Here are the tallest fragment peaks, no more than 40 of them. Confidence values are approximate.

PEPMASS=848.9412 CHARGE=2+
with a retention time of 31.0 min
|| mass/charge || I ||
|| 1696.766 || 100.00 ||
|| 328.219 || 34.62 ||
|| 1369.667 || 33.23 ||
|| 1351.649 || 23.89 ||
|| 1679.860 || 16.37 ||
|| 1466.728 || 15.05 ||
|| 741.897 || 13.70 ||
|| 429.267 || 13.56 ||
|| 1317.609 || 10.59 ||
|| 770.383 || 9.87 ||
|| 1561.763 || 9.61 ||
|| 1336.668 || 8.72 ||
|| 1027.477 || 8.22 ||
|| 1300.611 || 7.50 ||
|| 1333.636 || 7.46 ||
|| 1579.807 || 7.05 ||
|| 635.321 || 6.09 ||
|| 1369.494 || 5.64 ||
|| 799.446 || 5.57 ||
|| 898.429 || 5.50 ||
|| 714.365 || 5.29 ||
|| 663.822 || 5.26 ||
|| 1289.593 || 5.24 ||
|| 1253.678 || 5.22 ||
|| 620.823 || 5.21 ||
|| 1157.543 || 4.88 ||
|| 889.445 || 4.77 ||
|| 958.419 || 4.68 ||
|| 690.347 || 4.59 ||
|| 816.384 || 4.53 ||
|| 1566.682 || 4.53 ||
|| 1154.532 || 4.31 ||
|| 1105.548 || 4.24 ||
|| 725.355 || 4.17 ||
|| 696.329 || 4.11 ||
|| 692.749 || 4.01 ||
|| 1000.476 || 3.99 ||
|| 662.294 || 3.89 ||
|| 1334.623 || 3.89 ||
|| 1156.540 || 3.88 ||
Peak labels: y3+ 328.219, y4+ 429.267, y7+ 799.446, b6+ 770.383, b7+ 898.429, b8+ 1027.477, b11+ 1369.667, b12+ 1466.728, b13+ 1579.807, b11-H2O+ 1351.649, b12-NH3++ 725.355, b13-H2O+ 1561.763
Matches:
* TYFEKTQEQLTPLV (prob. 99%)
Modifications: none
Chemical formula: C78H121N17O25
Theoretical neutral mass: 1695.8720 Da
Bonds covered: 7 of 13
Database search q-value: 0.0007
Observed mass: 1695.868 Da

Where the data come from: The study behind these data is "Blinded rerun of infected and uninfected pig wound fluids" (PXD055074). The material is from Sus scrofa domesticus. Conditions of this sample: material: wound fluid from dressing; time: 24 hours post infection (day 1); extract: endogenous peptides (30 kDa filtrate). enzyme=trypsin. Instrument = timsTOF HT.